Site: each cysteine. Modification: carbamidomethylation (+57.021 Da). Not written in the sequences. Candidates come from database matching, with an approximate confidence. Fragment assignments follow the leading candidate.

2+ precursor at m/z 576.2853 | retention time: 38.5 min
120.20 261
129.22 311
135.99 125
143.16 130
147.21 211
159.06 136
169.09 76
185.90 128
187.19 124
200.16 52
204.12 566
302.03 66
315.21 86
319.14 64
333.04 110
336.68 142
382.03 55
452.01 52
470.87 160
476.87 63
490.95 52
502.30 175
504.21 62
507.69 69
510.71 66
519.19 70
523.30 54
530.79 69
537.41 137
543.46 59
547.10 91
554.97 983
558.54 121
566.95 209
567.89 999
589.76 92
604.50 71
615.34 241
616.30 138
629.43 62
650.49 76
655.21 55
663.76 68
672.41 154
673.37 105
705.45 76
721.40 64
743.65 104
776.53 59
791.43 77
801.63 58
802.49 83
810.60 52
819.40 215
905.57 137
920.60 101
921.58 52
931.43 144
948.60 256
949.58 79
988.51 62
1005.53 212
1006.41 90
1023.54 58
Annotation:
147.21 y1 +K
204.12 y2 +G
537.41 y5 +GFE
650.49 y6 +L
721.40 y7 +A
476.87 y9^2 +CA
200.16 b1 +[Carbamyl]-R
502.30 b4 +CAA
615.34 b5 +L
672.41 b6 +G
819.40 b7 +F
948.60 b8 +E
1005.53 b9 +G
129.22 y1-18
187.19 y2-17
315.21 y3-18
802.49 b7-17
931.43 b8-17
988.51 b9-17
791.43 a7
120.20 F immonium
949.58 b8+i
1006.41 b9+i
Proposed sequence: [Carbamyl]-RCAALGFEGK (0.80); else other (0.20)
Neutral mass: 1150.556 Da

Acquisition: Sample source (organism): Methylorubrum extorquens PA1. Digestion of the proteins employed trypsin. Precursors were fragmented using HCD; instrument: Orbitrap Fusion. Fragment tolerance: 0.5 m/z.